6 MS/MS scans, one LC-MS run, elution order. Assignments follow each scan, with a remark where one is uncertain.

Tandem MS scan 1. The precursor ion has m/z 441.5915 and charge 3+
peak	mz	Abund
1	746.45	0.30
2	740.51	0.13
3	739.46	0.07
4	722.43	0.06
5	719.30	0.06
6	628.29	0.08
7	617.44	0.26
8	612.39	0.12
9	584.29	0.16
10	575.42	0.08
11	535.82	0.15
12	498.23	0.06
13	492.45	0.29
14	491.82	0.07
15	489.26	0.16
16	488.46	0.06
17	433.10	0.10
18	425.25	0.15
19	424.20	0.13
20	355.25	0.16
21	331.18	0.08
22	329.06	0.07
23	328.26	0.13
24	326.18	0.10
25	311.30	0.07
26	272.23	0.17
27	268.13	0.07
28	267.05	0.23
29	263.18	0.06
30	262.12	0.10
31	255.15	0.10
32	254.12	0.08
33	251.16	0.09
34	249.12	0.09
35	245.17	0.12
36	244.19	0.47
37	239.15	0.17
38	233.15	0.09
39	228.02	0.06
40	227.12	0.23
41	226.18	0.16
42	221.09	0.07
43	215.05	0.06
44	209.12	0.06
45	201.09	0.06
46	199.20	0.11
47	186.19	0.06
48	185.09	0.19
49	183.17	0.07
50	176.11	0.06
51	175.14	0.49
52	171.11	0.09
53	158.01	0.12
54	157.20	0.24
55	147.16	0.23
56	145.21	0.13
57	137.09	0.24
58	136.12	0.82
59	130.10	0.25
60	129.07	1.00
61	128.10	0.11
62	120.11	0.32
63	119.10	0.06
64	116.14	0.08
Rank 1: no peptide assigned

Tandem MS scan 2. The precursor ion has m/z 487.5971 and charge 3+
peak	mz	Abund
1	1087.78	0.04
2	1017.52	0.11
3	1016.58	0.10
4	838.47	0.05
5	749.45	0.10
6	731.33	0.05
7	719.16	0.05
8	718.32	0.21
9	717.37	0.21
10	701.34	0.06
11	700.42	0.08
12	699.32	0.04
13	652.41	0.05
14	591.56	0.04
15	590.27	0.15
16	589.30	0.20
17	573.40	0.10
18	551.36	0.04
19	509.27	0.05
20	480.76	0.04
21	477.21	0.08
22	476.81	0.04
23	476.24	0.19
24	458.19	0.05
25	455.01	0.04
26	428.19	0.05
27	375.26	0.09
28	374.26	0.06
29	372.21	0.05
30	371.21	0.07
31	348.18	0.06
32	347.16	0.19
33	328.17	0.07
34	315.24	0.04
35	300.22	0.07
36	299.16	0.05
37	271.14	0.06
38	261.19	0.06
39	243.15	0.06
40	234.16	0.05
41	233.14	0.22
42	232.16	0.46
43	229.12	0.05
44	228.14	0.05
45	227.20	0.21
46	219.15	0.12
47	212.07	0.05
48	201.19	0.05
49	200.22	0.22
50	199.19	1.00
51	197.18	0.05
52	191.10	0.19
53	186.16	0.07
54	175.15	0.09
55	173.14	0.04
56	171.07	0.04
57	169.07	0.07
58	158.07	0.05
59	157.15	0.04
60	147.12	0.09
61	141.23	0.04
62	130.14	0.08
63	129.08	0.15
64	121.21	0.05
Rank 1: IESILMSLPETAR isolated at M+1
Probability: 80%
Assigned peaks: y1 +R at 175.15; y3 +TA at 347.16; y4 +E at 476.24; y5 +P at 573.40; y9 at 1017.52; y9(2+) at 509.27; b2 +IE at 243.15; y1-18 at 157.15; y1-17 at 158.07; y4-18 at 458.19

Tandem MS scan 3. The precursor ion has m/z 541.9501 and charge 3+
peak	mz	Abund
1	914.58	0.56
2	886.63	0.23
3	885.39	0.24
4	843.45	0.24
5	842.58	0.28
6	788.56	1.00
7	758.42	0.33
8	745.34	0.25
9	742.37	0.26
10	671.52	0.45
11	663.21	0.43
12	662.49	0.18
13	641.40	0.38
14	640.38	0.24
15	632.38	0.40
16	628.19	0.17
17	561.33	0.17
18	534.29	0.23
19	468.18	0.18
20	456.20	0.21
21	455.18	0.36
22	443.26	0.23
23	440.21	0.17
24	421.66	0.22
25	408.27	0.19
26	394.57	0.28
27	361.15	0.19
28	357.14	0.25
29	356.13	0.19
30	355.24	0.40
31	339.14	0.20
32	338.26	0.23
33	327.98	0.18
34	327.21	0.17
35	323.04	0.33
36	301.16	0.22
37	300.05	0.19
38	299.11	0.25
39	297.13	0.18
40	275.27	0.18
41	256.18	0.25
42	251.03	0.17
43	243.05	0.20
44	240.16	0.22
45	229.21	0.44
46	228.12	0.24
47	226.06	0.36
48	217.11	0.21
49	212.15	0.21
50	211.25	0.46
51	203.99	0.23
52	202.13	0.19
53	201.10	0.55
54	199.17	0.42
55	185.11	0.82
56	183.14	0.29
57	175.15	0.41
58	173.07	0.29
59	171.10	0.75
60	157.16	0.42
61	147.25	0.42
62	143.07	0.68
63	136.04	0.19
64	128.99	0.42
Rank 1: unassigned

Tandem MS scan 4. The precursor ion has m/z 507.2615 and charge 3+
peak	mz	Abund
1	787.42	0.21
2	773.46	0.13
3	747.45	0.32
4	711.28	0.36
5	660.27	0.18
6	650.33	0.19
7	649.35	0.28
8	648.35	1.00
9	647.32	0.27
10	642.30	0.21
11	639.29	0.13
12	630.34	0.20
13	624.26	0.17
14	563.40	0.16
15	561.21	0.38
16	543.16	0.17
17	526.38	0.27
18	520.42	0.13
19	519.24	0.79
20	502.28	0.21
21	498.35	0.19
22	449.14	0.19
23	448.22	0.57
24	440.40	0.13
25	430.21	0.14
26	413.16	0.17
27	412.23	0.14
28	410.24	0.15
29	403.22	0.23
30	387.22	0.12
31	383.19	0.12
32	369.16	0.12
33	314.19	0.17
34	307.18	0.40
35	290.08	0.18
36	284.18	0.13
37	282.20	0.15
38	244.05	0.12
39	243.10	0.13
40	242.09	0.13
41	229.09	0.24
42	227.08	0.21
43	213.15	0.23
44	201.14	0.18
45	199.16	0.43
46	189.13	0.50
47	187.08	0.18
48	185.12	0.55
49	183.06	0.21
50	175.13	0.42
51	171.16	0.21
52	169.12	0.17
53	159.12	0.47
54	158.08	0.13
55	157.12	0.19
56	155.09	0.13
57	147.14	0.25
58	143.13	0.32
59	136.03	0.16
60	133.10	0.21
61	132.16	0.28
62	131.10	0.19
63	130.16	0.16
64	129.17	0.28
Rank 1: SAC[Carbamidomethyl]ELVLVEASSVR
Probability: 99%
Modifications: carbamidomethylation on C3
Assigned peaks: y1 +R at 175.13; y4 +SSV at 448.22; y5 +A at 519.24; y6 +E at 648.35; y7 +V at 747.45; b2 +SA at 159.12; b5 +C[Carbamidomethyl]EL at 561.21; b6 +V at 660.27; b7 +L at 773.46; b7(2+) at 387.22; y1-18 at 157.12; y5-17 at 502.28; y6-18 at 630.34; b6-18 at 642.30; a2 at 131.10; y4-18 or b4-18 at 430.21; y4 M+1 at 449.14; y5 M+1 at 520.42; y6 M+1 at 649.35

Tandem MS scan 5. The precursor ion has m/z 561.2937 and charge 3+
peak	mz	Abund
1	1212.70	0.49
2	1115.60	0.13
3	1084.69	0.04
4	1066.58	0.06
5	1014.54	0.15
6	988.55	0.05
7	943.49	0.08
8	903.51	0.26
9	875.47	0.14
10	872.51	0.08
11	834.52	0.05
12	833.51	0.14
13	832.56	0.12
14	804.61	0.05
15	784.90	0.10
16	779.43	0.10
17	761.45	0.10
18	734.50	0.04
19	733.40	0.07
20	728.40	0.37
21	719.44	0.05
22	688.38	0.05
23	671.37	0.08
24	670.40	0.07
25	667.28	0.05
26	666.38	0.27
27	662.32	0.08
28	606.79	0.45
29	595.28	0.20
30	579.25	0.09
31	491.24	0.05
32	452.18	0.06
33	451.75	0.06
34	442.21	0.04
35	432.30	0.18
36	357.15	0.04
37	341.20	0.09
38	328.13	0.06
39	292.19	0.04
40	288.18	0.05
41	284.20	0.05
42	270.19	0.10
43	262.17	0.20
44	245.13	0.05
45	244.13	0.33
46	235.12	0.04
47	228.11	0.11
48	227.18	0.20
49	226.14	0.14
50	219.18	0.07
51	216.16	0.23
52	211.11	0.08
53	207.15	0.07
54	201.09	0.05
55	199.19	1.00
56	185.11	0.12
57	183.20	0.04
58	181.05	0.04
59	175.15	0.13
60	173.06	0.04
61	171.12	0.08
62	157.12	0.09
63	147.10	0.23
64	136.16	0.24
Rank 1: no peptide assigned

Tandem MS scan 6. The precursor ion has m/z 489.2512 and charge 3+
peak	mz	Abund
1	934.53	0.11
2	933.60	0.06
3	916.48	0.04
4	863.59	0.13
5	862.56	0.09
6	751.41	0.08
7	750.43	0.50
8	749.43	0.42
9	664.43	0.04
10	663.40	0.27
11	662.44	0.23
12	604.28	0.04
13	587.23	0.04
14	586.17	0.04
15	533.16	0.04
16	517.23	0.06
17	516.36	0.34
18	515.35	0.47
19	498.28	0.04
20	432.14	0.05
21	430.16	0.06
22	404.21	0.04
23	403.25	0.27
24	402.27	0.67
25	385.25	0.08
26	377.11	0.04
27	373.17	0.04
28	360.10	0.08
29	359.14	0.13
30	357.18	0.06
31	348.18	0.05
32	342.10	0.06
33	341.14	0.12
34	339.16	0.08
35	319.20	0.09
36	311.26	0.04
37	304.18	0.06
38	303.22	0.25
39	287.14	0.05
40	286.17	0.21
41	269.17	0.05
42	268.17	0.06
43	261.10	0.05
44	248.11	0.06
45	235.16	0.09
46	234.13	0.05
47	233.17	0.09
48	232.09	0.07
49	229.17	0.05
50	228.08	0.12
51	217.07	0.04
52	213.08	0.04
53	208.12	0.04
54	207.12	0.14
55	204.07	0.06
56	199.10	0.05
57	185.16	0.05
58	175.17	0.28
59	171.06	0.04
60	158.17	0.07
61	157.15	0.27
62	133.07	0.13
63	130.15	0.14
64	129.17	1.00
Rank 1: none found

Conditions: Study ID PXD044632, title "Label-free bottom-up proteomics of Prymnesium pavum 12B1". Derived from Prymnesium parvum. Recorded for this sample: strain: 12B1; material: lyophilized cell pellet; extract: tryptic peptides (urea/SDS lysate). Digestion enzyme: trypsin. The spectra come from Orbitrap Fusion, and fragmentation was by HCD. MS2 resolution: low (0.5 m/z tolerance).